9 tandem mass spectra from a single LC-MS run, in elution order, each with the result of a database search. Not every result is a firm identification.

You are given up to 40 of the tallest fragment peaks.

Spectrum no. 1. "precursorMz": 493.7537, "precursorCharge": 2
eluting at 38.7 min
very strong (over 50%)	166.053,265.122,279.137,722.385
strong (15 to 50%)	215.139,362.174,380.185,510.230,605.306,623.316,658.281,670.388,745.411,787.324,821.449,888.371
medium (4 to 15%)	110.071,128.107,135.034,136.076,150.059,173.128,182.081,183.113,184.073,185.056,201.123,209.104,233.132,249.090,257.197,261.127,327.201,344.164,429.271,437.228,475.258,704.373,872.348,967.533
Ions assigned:
* 166.053 = y1
* 265.122 = y2
* 209.104 = b2
* 510.230 = b5
* 623.316 = b6
* 722.385 = b7
* 821.449 = b8
* 201.123 = y2-CH4SO
* 605.306 = b6-H2O
* 704.373 = b7-H2O
* 110.071 = Imm-H
Shortlist: {"HAEATIVVM[Oxidation]": 0.99}
Intensity explained: 39%

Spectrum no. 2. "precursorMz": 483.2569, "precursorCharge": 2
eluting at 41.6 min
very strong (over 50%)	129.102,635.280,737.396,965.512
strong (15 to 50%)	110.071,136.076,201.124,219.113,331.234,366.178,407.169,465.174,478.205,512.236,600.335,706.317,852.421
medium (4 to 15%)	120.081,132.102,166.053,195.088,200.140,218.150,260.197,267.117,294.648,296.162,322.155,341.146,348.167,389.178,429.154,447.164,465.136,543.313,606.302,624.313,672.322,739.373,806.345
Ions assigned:
* 132.102 = y1
* 260.197 = y2
* 331.234 = y3
* 543.313 = y5
* 600.335 = y6
* 737.396 = y7
* 366.178 = b3
* 635.280 = b6
* 706.317 = b7
* 348.167 = b3-H2O
* 201.124 = a2
* 965.512 = parent
* 195.088 = internal-HG
* 200.140 = internal-AK
* 341.146 = internal-GPDA
* 407.169 = internal-HGPD
* 110.071 = Imm-H
Shortlist: {"DIHGPDAKL": 0.99}
Intensity explained: 60%

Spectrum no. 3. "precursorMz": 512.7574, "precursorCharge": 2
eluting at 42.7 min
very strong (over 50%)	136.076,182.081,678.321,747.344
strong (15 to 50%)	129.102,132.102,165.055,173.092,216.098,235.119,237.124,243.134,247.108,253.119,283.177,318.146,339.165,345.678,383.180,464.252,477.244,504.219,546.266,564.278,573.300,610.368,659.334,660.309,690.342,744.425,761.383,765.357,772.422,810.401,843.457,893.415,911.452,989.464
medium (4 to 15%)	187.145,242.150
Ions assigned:
* 132.102 = y1
* 235.119 = b2
* 477.244 = b4
* 564.278 = b5
* 678.321 = b6
* 765.357 = b7
* 383.180 = b7²⁺
* 893.415 = b8
* 242.150 = y2-H2O
* 243.134 = y2-NH3
* 546.266 = b5-H2O
* 660.309 = b6-H2O
* 747.344 = b7-H2O
Shortlist: {"HPELSNSQL": 0.99}
Intensity explained: 33%
Probable second peptide in the scan: ITDKNSLAY/2 at m/z 512.77, with y1 182.081, y2 253.119, b6 659.334, b7 772.422, y7 810.401, b8 843.457, y8 911.452

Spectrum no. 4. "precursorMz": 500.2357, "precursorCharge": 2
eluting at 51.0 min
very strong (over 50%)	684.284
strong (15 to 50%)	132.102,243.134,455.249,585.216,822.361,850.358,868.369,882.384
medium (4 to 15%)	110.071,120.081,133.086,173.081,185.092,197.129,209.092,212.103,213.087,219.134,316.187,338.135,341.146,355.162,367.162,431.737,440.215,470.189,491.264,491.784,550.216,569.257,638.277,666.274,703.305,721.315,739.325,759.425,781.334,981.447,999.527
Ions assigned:
* 132.102 = y1
* 219.134 = y2
* 316.187 = y3
* 197.129 = b2
* 440.215 = b4
* 569.257 = b5
* 684.284 = b6
* 781.334 = b7
* 868.369 = b8
* 882.384 = y8-H2O
* 666.274 = b6-H2O
* 850.358 = b8-H2O
* 185.092 = internal-PS
* 212.103 = internal-PN
* 213.087 = internal-DP
* 341.146 = internal-PNE
* 470.189 = internal-PNEE
* 585.216 = internal-PNEED
Shortlist: {"VPNEEDPSL": 0.99}
Intensity explained: 64%

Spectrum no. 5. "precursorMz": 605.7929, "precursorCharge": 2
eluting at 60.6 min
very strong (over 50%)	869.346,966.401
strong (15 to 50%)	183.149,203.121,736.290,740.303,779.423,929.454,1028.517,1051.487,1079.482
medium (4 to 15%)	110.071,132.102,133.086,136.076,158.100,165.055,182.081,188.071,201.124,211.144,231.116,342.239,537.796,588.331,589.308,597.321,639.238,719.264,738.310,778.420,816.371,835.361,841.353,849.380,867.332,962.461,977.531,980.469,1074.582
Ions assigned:
* 132.102 = y1
* 342.239 = y3
* 980.469 = y8
* 231.116 = b2
* 740.303 = b6
* 869.346 = b7
* 966.401 = b8
* 1079.482 = b9
* 962.461 = y8-H2O
* 203.121 = a2
* 841.353 = a7
* 1051.487 = a9
* 183.149 = internal-PI-CO
* 211.144 = internal-PI
* 110.071 = Imm-H
Shortlist: {"MVQEHDEPIL": 0.99}
Intensity explained: 60%

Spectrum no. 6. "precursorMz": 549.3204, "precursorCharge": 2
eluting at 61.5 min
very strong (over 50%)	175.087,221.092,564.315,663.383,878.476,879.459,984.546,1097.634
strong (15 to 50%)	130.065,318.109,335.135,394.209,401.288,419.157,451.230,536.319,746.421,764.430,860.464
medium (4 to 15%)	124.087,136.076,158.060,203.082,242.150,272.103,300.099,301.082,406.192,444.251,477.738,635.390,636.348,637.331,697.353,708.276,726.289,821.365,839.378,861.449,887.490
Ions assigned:
* 401.288 = y3
* 887.490 = y7
* 444.251 = y7²⁺
* 984.546 = y8
* 697.353 = b6
* 564.315 = b5-H2O
* 1097.634 = parent
Shortlist: {"LPDQKDLRL": 0.90}
Intensity explained: 25%

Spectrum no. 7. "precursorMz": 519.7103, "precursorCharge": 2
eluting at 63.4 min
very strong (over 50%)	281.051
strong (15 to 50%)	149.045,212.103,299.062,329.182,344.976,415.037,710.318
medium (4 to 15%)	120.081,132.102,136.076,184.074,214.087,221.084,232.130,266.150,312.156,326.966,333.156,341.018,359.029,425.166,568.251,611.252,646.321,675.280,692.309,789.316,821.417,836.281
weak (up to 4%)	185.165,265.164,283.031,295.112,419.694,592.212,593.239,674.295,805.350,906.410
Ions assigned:
* 132.102 = y1
* 592.212 = b5
* 836.281 = b7
Shortlist: {"SPM[Oxidation]EMEDAL": 0.45, "SPMEM[Oxidation]EDAL": 0.45}

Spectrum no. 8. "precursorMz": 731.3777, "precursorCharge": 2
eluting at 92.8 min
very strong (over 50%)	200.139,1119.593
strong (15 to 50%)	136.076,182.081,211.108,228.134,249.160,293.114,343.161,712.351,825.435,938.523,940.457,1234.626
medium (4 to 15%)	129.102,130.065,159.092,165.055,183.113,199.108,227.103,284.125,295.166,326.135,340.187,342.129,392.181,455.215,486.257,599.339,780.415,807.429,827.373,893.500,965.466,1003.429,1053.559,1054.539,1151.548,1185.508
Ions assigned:
* 182.081 = y1
* 295.166 = y2
* 780.415 = y6
* 893.500 = y7
* 1119.593 = y9
* 1234.626 = y10
* 228.134 = b2
* 343.161 = b3
* 211.108 = b2-NH3
* 326.135 = b3-NH3
* 200.139 = a2
* 199.108 = internal-PE-CO
* 227.103 = internal-PE
* 340.187 = internal-PEI
* 342.129 = internal-DPE
* 455.215 = internal-LDPE
* 486.257 = internal-IDEK
* 712.351 = internal-PEIDEK
* 136.076 = Imm-Y
Shortlist: {"NLDPEIDEKLLY": 0.99}
Intensity explained: 60%

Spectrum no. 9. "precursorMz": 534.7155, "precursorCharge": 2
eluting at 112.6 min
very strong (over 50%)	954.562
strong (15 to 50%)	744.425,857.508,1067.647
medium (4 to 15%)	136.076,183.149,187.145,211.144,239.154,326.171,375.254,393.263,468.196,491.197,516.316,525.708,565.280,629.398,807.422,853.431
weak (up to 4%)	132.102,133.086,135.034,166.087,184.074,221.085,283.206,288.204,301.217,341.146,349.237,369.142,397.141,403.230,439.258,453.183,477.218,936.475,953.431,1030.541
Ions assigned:
* 132.102 = y1
* 491.197 = b4
* 525.708 = parent-H2O²⁺
Shortlist: {"VEMMSDEDL": 0.90}
Intensity explained: 4%
Probable second peptide in the scan: IPIDLLDRL/2 at m/z 534.33, with b2 211.144, y2 288.204, y3 403.230, b4 439.258, y4 516.316, y5 629.398, y6 744.425, y7 857.508, y8 954.562

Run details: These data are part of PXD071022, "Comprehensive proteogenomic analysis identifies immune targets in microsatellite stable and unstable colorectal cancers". Species: Homo sapiens. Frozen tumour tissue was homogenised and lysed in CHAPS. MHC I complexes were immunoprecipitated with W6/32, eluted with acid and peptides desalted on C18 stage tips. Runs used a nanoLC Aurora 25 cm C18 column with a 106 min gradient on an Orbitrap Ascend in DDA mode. Conditions of this sample: material: primary tumor tissue (rectum); clinical group: rectum adenocarcinoma; extract: HLA class I peptides (W6/32 immunoprecipitation). Which protease was used? None; the peptides were measured undigested. Instrument | Orbitrap Ascend.